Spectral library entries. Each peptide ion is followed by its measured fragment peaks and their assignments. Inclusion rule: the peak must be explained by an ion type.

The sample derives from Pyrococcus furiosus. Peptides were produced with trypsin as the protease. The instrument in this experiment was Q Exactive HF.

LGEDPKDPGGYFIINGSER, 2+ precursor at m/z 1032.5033
171.113; 5% = b2
175.119; 8% = y1
213.087; 3% = internal DP
226.153; 48% = internal PK
244.130; 3% = internal KD
245.077; 2% = internal ED
300.155; 3% = b3
302.097; 6% = internal GED
341.183; 44% = internal DPK
375.168; 2% = internal PGGY
397.172; 2% = b4-H2O
415.184; 9% = b4
448.215; 6% = y4
456.209; 3% = internal DPKD
512.237; 2% = b5
522.235; 3% = internal PGGYF
545.232; 2% = y5-NH3
562.259; 10% = y5
635.320; 3% = internal PGGYFI
640.327; 4% = b6
655.332; 6% = y12²⁺
675.344; 10% = y6
737.348; 11% = b7-H2O
755.358; 14% = b7
776.889; 3% = y14²⁺
788.423; 6% = y7
816.909; 2% = y15-NH3²⁺
825.422; 28% = y15²⁺
935.494; 8% = y8
1023.995; 1% = p-NH3²⁺
1098.554; 4% = y9
1155.582; 5% = y10
1212.599; 8% = y11
1291.629; 2% = y12-H2O
1292.625; 4% = y12-NH3
1309.653; 100% = y12
1406.677; 1% = y13-H2O
1407.664; 1% = y13-NH3
1424.677; 16% = y13
1552.772; 1% = y14
1649.837; 3% = y15
Estimated probability: 0.99

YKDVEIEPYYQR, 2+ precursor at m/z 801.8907
136.076; 43% = Y immonium
175.120; 16% = y1
275.139; 8% = b2-NH3
292.166; 39% = b2
389.180; 8% = b3-H2O
407.194; 30% = b3
709.329; 18% = y5-NH3
726.357; 100% = y5
855.397; 39% = y6
968.486; 56% = y7
1097.527; 65% = y8
1196.590; 26% = y9
1311.617; 73% = y10
Estimated probability: 0.90

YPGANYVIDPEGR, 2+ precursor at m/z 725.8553
136.076; 29% = Y immonium
155.081; 5% = internal PG
158.093; 3% = y1-NH3
175.119; 12% = y1
226.119; 6% = internal PGA
232.140; 11% = y2
261.123; 2% = b2
340.162; 8% = internal PGAN
440.228; 3% = y4-H2O
458.236; 100% = y4
486.199; 4% = b5-NH3
573.262; 2% = y5
686.347; 7% = y6
785.417; 5% = y7
Estimated probability: 0.99

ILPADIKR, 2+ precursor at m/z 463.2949
112.087; 2% = R-NH3 immonium
141.102; 12% = internal PA-CO
169.097; 12% = internal PA
175.119; 28% = y1
199.181; 60% = a2
227.175; 11% = b2
286.187; 2% = y2-NH3
303.214; 4% = y2
350.211; 95% = y6²⁺
397.205; 2% = internal LPAD
416.298; 23% = y3
531.324; 28% = y4
602.362; 49% = y5
699.411; 100% = y6
Estimated probability: 0.99